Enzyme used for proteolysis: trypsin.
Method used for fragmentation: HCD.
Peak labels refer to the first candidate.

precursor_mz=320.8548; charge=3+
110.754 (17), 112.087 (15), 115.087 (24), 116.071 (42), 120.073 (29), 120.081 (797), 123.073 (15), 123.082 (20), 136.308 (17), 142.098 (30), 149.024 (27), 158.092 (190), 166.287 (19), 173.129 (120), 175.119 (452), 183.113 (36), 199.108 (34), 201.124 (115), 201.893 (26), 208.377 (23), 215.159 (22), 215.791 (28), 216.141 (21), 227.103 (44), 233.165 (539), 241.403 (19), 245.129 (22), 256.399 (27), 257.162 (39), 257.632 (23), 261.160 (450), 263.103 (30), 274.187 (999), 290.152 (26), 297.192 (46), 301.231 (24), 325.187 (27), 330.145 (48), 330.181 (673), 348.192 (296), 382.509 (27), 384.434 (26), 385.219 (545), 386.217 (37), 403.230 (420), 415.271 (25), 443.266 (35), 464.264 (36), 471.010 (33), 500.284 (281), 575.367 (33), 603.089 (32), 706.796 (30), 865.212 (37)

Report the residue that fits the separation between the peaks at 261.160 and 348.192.
The difference is 87.032, which corresponds to serine (S), residue mass 87.032.

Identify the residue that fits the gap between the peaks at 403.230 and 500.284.
The peaks are 97.054 apart, matching proline (P) with residue mass 97.053.

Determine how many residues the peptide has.
8 amino acid residues.

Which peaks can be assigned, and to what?
175.119 -> y1; 274.187 -> y2; 403.230 -> y3; 500.284 -> y4; 261.160 -> b2; 348.192 -> b3; 158.092 -> y1-17; 257.162 -> y2-17; 385.219 -> y3-18; 330.181 -> b3-18; 443.266 -> b4-18; 233.165 -> a2; 173.129 -> int(LS-28); 183.113 -> int(LS-18); 199.108 -> int(PE-28); 201.124 -> int(LS); 227.103 -> int(PE); 112.087 -> immonium R-17; 120.081 -> immonium F

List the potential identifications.
* FLSLPEVR (almost certain)

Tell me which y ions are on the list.
y1, y2, y3 and y4.

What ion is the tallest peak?
For m/z 274.187, the assignment is y2: the last 2 residues (VR), charge 1+.

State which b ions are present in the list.
b2 and b3.

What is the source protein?
Probable serine carboxypeptidase CPVL (CPVL, Q9H3G5), residues 332 to 339.